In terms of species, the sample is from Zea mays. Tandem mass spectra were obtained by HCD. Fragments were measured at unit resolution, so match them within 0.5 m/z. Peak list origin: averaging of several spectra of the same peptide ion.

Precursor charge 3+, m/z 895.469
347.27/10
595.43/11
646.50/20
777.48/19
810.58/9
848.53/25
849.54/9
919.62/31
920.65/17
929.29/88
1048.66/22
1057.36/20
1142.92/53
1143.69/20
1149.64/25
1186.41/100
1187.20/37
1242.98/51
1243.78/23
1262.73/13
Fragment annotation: y3 at 347.27, y6 at 646.50, y7 at 777.48, y8 at 848.53, y8 M+1 at 849.54, y9 at 919.62, y9 M+1 at 920.65, y17²⁺ at 929.29, y10 at 1048.66, y19²⁺ at 1057.36, y21²⁺ at 1142.92, y11 at 1149.64, y22²⁺ at 1186.41, y23²⁺ at 1242.98, y12 at 1262.73
Interpretation: VTLSGNQQPIRVEITEAAMELGAEK
Confidence: 0.99
Mods: none; Calculated monoisotopic mass: 2683.3851 Da; Share of listed intensity explained: 83%; Cleavages seen: 13 of 24